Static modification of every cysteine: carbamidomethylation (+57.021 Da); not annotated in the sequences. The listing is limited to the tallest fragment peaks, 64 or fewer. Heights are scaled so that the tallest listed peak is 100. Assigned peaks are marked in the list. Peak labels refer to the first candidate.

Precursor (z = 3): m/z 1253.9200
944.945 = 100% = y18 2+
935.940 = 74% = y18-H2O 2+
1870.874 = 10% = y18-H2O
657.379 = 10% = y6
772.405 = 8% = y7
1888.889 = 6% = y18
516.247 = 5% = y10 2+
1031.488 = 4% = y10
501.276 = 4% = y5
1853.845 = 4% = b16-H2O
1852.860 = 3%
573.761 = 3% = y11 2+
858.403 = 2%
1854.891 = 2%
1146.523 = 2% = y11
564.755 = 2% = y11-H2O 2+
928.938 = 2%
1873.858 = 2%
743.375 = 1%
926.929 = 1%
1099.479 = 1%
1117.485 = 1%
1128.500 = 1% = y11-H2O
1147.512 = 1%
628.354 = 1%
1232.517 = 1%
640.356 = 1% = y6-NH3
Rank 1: DN(deam)RNEPTQPRQSGSFRVLQGMVDDGSDDRPAGTR
Reliability: very low, 15%
Could also be: DNRN(deam)EPTQPRQSGSFRVLQGMVDDGSDDRPAGTR, very low, 15%; DNRNEPTQPRQ(deam)SGSFRVLQGMVDDGSDDRPAGTR, very low, 10%; DNRNEPTQ(deam)PRQSGSFRVLQGMVDDGSDDRPAGTR, very low, 10%; anything else, low, 50%
The site of the modification is ambiguous.

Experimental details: Origin (species): Homo sapiens. Fragmentation method: HCD.